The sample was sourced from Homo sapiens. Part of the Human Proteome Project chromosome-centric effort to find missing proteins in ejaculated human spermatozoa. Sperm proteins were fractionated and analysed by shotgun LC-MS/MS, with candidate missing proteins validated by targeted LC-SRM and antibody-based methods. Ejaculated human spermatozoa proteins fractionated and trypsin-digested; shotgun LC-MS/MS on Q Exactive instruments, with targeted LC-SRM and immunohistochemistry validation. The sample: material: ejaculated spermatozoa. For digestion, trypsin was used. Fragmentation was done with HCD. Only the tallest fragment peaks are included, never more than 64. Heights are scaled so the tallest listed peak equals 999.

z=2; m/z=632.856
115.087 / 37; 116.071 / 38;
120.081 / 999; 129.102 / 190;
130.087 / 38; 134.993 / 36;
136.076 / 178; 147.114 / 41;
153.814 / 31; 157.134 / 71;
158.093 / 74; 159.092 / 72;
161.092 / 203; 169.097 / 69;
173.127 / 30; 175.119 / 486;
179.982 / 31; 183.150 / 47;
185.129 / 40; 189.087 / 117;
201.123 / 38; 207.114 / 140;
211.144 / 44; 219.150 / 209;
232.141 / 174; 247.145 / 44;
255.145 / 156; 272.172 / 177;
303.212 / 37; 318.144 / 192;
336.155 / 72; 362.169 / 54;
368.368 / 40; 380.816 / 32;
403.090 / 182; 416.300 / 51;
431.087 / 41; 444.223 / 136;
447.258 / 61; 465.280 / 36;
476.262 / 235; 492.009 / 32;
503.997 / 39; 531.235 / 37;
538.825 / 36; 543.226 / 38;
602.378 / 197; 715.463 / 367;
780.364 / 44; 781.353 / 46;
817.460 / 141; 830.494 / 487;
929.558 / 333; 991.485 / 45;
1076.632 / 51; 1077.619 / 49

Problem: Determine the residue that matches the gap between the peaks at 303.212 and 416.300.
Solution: The gap is 113.088, which matches leucine or isoleucine (L/I), residue mass 113.084.

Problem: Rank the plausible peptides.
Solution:
  TSFVDLWLKR	0.99

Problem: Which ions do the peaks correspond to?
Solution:
175.119 → y1
303.212 → y2
416.300 → y3
602.378 → y4
715.463 → y5
830.494 → y6
929.558 → y7
465.280 → y7(2+)
1076.632 → y8
538.825 → y8(2+)
189.087 → b2
336.155 → b3
158.093 → y1-NH3
318.144 → b3-H2O
161.092 → a2
219.150 → int(FV-CO)
247.145 → int(FV)
362.169 → int(FVD)
120.081 → imm(F)
159.092 → imm(W)